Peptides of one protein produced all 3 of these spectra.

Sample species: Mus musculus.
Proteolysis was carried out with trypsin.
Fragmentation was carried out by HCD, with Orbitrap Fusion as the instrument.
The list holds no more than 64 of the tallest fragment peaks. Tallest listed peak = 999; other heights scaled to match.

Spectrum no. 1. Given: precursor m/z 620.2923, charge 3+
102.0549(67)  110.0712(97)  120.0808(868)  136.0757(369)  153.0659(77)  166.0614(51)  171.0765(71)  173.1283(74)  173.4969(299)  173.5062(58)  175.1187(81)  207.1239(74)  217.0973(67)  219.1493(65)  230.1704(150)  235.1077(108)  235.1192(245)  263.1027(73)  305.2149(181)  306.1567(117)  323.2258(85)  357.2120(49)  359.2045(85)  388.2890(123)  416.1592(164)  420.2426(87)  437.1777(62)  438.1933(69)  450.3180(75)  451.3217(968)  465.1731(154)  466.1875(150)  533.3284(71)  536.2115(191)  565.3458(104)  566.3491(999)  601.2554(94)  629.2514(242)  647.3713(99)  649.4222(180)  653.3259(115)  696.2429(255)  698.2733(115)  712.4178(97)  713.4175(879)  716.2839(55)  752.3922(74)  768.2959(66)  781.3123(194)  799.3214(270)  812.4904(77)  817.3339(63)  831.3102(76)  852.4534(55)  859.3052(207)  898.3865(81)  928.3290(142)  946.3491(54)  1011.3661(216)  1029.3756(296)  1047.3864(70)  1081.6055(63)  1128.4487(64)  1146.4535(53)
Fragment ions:
* 451.3217 = y_1
* 566.3491 = y_2
* 713.4175 = y_3
* 357.2120 = y_3^2
* 812.4904 = y_4
* 465.1731 = b_4
* 536.2115 = b_5
* 696.2429 = b_6
* 859.3052 = b_7
* 1047.3864 = b_9
* 1146.4535 = b_10
* 653.3259 = y_8-18^2
* 928.3290 = b_8-18
* 1029.3756 = b_9-18
* 1128.4487 = b_10-18
* 437.1777 = a_4
* 831.3102 = a_7
* 207.1239 = internal PH-28
* 235.1077 = internal FD-28
* 235.1192 = internal PH
* 263.1027 = internal FD
* 306.1567 = internal PHA
* 466.1875 = internal PHAC[Carbamidomethyl]
* 629.2514 = internal PHAC[Carbamidomethyl]Y
* 716.2839 = internal PHAC[Carbamidomethyl]YS
* 110.0712 = imm H
* 120.0808 = imm F
* 136.0757 = imm Y
* 305.2149 = intact tag
Best candidate: DDPHAC[Carbamidomethyl]YSTVFDK[TMTpro] [99%]

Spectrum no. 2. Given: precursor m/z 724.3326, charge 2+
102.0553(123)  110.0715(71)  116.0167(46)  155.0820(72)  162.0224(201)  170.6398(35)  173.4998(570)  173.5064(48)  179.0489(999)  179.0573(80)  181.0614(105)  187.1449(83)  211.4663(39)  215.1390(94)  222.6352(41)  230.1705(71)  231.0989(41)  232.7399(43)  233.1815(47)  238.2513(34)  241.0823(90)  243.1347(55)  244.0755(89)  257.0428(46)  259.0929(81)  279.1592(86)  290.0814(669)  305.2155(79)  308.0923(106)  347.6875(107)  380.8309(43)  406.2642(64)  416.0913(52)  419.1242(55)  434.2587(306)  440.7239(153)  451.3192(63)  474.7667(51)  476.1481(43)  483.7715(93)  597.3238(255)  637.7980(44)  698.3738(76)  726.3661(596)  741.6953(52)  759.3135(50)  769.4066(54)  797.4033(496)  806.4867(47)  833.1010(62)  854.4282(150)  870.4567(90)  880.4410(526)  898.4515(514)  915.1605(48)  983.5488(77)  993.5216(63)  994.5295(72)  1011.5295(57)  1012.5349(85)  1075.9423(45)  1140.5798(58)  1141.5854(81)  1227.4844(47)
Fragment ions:
* 179.0489 = y_1
* 308.0923 = y_2
* 434.2587 = b_1
* 597.3238 = b_2
* 726.3661 = b_3
* 797.4033 = b_4
* 898.4515 = b_5
* 1011.5295 = b_6
* 1140.5798 = b_7
* 290.0814 = y_2-18
* 419.1242 = y_3-18
* 880.4410 = b_5-18
* 993.5216 = b_6-18
* 406.2642 = a_1
* 698.3738 = a_3
* 769.4066 = a_4
* 870.4567 = a_5
* 187.1449 = internal TL-28
* 215.1390 = internal TL
* 231.0989 = internal EE-28
* 241.0823 = internal EE-18
* 243.1347 = internal LE
* 259.0929 = internal EE
* 102.0553 = imm E
* 305.2155 = intact tag
* 994.5295 = b_6-18 iso1
* 1141.5854 = b_7 iso1
Best candidate: [TMTpro]-EYEATLEEC[Carbamidomethyl] [99%]

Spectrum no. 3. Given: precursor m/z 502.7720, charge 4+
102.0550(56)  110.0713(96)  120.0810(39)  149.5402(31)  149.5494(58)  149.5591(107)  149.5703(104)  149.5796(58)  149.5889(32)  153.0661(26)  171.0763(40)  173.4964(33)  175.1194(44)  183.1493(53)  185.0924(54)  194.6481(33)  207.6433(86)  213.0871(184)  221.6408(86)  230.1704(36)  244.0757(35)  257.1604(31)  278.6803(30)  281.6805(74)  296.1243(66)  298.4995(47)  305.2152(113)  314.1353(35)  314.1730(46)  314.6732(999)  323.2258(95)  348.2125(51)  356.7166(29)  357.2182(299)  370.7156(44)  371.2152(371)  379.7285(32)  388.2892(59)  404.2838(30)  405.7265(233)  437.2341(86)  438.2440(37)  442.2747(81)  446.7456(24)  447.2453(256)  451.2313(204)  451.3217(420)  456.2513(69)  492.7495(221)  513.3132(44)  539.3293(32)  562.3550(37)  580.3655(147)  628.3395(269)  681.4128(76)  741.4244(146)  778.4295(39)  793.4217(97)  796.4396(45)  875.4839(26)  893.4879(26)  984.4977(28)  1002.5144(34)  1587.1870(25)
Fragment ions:
* 451.3217 = y_1
* 580.3655 = y_2
* 681.4128 = y_3
* 796.4396 = y_4
* 893.4879 = y_5
* 447.2453 = y_5^2
* 442.2747 = b_1
* 221.6408 = b_1^2
* 513.3132 = b_2
* 257.1604 = b_2^2
* 628.3395 = b_3
* 314.6732 = b_3^2
* 741.4244 = b_4
* 371.2152 = b_4^2
* 451.2313 = b_5^2
* 562.3550 = y_2-18
* 281.6805 = y_2-18^2
* 778.4295 = y_4-18
* 875.4839 = y_5-18
* 438.2440 = y_5-18^2
* 984.4977 = b_6-18
* 492.7495 = b_6-18^2
* 185.0924 = internal PD-28
* 213.0871 = internal PD
* 296.1243 = internal PDT-18
* 314.1353 = internal PDT
* 102.0550 = imm E
* 110.0713 = imm H
* 305.2152 = intact tag
Best candidate: [TMTpro]-HADIC[Carbamidomethyl]TLPDTEK[TMTpro] [99%]

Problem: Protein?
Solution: Albumin (ALB, P02769, Bos taurus).

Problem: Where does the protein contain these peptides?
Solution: EYEATLEEC (375-383), DDPHACYSTVFDK (387-399), HADICTLPDTEK (533-544).

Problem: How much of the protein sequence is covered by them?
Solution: The coverage comes to 34 of 607 residues, or 6%.